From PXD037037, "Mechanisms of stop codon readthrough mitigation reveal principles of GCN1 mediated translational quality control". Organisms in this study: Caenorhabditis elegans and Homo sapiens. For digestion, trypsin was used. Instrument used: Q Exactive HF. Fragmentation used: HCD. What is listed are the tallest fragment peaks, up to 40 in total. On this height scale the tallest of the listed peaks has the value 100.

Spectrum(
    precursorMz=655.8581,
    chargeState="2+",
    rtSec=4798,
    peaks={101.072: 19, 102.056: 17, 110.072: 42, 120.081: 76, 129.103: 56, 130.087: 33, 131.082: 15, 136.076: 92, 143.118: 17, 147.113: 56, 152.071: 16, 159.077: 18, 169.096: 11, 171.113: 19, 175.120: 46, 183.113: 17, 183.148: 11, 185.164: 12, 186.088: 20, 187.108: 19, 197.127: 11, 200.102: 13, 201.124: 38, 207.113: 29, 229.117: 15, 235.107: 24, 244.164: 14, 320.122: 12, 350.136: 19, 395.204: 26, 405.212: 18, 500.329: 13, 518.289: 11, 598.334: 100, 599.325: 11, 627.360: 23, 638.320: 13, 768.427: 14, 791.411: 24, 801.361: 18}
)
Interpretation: LDGSGILHISGNK
How sure: very high, 99%
Alternatives: none in contention
Calculated monoisotopic mass: 1309.6990 Da
Error: +2.0 ppm
Protein match: SHSP domain-containing protein (hsp-12.3, Q20164)
Observed mass: 1309.702 Da
Stretches of unproven order: G3-I6, L7-H8, S10-N12
What each peak is: Imm-H (110.072); y1-H2O (129.103); y1-NH3 (130.087); y1 (147.113); a2 (201.124); b2 (229.117); internal HISG (395.204); y4 (405.212); y5 (518.289); y12²⁺ (599.325); y6-NH3 (638.320); y7 (768.427)